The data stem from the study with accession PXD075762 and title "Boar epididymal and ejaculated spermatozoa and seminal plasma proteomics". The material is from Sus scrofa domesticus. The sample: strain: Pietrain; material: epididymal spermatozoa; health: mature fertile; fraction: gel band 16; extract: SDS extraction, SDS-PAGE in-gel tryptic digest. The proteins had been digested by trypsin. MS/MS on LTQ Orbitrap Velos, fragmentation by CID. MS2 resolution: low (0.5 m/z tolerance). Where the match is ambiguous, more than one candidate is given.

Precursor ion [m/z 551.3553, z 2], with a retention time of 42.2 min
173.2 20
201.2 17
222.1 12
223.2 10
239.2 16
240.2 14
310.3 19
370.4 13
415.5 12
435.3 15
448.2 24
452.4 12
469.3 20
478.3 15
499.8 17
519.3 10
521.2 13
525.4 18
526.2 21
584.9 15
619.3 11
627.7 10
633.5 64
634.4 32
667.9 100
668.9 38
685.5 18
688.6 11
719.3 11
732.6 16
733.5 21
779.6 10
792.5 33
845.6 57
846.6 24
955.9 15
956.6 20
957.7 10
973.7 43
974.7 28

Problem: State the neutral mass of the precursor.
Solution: The expression (m/z − 1.00728) × 2 evaluates to 1100.696 Da.

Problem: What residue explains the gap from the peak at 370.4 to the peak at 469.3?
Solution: With a residue mass of 99.1, valine (V) matches the gap of 98.9.

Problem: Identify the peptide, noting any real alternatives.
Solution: KQLVPLLYK, almost certain

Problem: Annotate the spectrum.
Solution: 310.3 [y2] | 633.5 [y5] | 732.6 [y6] | 845.6 [y7] | 973.7 [y8] | 370.4 [b3] | 469.3 [b4] | 792.5 [b7] | 956.6 [y8-NH3] | 239.2 [b2-H2O] | 452.4 [b4-NH3] | 634.4 [y5 13C] | 846.6 [y7 13C] | 957.7 [y8-NH3 13C] | 974.7 [y8 13C]

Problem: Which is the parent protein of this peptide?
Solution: Hedgehog protein (DHH, A0A4X1WCP1), residues 38 to 46.

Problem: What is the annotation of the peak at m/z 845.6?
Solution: m/z 845.6 is identified as y7, representing the last 7 residues (LVPLLYK), charge 1+.

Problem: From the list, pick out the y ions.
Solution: y2, y5, y6, y7 and y8.